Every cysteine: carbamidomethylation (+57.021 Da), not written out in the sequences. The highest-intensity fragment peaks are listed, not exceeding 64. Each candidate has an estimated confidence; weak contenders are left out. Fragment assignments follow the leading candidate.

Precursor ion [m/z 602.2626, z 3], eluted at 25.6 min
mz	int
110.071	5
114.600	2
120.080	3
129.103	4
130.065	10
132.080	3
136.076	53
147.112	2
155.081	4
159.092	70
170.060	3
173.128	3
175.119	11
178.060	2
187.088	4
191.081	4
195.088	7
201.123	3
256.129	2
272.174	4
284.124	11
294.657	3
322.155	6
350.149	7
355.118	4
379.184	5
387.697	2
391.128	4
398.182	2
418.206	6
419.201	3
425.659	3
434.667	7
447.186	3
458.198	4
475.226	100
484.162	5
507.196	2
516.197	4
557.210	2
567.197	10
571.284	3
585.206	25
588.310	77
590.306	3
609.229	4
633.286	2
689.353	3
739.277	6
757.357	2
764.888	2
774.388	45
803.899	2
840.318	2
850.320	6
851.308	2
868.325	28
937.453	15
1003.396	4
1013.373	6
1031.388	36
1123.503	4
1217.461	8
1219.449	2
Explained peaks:
ion	m/z
y4	475.23
y5	588.31
imm W	159.09
imm Y	136.08
y6	774.39
b9	1031.39
b8	868.33
b5	585.21
y7	937.45
int. PGE	284.12
y1	175.12
b5-H2O	567.20
b10	1217.46
b2	195.09
b8^2	434.67
int. YW	350.15
b9-H2O	1013.37
b7	739.28
y3	418.21
b8-H2O	850.32
int. YW-CO	322.16
b4	484.16
y6-NH3^2	379.18
imm H	110.07
y4-NH3	458.20
int. CET	391.13
b10^2	609.23
b9^2	516.20
b3	355.12
a9	1003.40
int. PG	155.08
y9	1123.50
y5-NH3	571.28
b8-H2O^2	425.66
int. PGEY	447.19
y5^2	294.66
y6^2	387.70
b9-H2O^2	507.20
y6-NH3	757.36
a5	557.21
b3^2	178.06
int. TPG	256.13
Call: GHCETPGEYWLGNER, high
Modifications: only the fixed ones; Chemical formula: C77H109N23O26S; Theoretical neutral mass: 1803.7635 Da; Error: +1.4 ppm; Share of listed intensity explained: 90%; Backbone bonds with an ion: 12 of 14; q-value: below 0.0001; Residues whose order the peaks leave open: G1-H2, N13-E14

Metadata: Species of origin: Scophthalmus maximus. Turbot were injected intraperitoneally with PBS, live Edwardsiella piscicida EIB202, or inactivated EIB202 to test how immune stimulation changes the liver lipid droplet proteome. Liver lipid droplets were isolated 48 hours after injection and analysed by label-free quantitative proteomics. The sample: material: liver lipid droplets; time: 48 hours post-injection; treatment: PBS injection (control). Proteins were subjected to digestion with trypsin. Run on Q Exactive HF, fragmented with HCD.